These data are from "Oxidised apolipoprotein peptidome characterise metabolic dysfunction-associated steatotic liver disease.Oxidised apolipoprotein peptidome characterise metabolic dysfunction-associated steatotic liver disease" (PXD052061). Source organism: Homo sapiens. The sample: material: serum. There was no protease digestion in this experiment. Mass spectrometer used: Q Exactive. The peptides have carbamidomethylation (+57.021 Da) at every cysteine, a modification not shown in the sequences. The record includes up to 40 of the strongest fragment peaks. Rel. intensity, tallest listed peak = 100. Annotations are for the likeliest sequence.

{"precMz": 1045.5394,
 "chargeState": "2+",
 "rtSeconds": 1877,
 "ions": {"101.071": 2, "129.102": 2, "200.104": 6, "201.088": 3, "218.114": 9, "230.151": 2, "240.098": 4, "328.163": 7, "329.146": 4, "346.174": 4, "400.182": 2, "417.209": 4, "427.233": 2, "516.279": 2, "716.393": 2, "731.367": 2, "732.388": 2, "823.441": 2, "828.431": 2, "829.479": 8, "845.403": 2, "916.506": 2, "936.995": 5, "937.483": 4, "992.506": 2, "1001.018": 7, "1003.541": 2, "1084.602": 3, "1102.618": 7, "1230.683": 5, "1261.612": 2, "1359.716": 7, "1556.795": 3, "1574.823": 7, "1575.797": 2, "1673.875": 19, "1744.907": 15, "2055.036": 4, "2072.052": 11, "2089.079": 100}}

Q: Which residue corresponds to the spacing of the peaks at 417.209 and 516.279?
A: The gap comes to 99.070. The residue that fits is valine (V), residue mass 99.068.

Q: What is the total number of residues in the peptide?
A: 20 amino acid residues.

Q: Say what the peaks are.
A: b16 = 1673.875; b17 = 1744.907; y2 = 218.114; b8 = 829.479; b11 = 1102.618; b15 = 1574.823; y3-18 = 328.163; b13 = 1359.716; b19^2 = 1001.018; y2-18 = 200.104; b12 = 1230.683; b18^2 = 936.995; y3-17 = 329.146; y3 = 346.174; y4 = 417.209; b15-18 = 1556.795; b11-18 = 1084.602; y2-17 = 201.088; b9 = 916.506; b10 = 1003.541; b7 = 716.393; y12 = 1261.612; b2 = 230.151; b16-18^2 = 828.431; y7 = 731.367; y5 = 516.279; int. QVAQ = 427.233; b19-17^2 = 992.506; imm Q = 101.071; y4-17 = 400.182

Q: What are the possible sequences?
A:
- TKTAKDALSSVQESQVAQQA [99%]

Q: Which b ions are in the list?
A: b2, b7, b8, b9, b10, b11, b12, b13, b15, b16, b17, b18 and b19.